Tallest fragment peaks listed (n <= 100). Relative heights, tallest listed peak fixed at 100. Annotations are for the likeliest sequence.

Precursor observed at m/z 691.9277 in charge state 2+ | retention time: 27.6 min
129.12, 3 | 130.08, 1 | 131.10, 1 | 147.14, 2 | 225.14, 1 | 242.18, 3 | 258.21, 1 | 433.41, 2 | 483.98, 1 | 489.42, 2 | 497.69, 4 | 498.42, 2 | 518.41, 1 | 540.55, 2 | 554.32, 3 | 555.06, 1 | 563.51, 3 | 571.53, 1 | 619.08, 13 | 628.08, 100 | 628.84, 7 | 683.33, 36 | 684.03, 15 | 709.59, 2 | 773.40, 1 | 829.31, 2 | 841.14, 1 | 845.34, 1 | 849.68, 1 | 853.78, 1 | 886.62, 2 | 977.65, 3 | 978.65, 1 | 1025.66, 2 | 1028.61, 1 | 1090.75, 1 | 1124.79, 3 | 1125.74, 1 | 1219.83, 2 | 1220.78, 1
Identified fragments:
- y1, 147.14
- b2, 242.18
- b6, 709.59
- b9++, 554.32
- b10++, 619.08
- y1-H2O, 129.12
- y9-NH3, 1124.79
- b8-NH3, 977.65
- precursor-H2O++, 683.33
- b8-NH3 iso1, 978.65
- y9-NH3 iso1, 1125.74
Likeliest peptide: IQVRLVRELEK
Confidence: high, 99%
Modified residues: none; Molecular formula: C61H111N19O17; Calculated mass: 1381.8405 Da; Precursor error: +0.2 ppm; Intensity explained: 30%; Bond coverage: 4 of 10; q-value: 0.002; From protein: Small ribosomal subunit protein eS7 (RPS7, P62081); Protein positions: 75-85; Protein's organism: Homo sapiens; Order not shown by the fragments: I1-Q2, V3-V6, R7-L9

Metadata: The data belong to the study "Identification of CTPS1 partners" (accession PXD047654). Source organism: Homo sapiens. The sample: strain: HEK293T; material: cells; extract: GFP-Trap immunoprecipitate, on-bead tryptic digest. Proteins were subjected to digestion with trypsin. The instrument was Orbitrap Fusion, and the fragmentation method was HCD. Fragment m/z values are accurate only to about 0.5.